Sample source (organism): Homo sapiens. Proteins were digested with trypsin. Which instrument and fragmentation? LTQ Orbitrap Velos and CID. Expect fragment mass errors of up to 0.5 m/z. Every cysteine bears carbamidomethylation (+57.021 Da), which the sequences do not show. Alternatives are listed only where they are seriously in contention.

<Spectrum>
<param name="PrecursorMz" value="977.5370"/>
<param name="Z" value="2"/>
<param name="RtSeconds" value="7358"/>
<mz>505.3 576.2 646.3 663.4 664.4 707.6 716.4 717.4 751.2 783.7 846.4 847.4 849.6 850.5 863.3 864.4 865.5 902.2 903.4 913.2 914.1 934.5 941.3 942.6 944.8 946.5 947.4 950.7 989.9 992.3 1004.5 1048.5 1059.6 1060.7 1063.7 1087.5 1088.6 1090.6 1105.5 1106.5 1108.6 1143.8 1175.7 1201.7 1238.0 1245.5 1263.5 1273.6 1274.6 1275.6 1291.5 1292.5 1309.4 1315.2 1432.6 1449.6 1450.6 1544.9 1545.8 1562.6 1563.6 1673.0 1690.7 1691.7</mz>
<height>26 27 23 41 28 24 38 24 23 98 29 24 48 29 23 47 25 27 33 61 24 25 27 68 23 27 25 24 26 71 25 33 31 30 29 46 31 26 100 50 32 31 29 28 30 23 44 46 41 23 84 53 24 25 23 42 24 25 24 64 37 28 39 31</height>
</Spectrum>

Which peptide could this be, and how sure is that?
ESGDR[Label:13C(6)]EALQLWSALQLK[Label:2H(4)], 0.99

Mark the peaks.
y4 (505.3) | y5 (576.2) | y6-NH3 or b11(2+) (646.3) | y6 (663.4) | b7 (751.2) | y13(2+) (783.7) | y7 (849.6) | y7 13C (850.5) | b8 (864.4) | b8 13C (865.5) | y16(2+) (913.2) | b9 (992.3) | y9 (1090.6) | b10 (1105.5) | b10 13C (1106.5) | b11-H2O (1273.6) | y11 (1274.6) | y11 13C (1275.6) | b11 (1291.5) | b11 13C (1292.5) | b13-NH3 (1432.6) | b13 (1449.6) | b13 13C (1450.6) | b14 (1562.6) | b14 13C (1563.6) | b15 (1690.7) | b15 13C (1691.7)

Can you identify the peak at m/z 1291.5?
It is b11 at m/z 1291.5: the first 11 residues (ESGDREALQLW), charge 1+.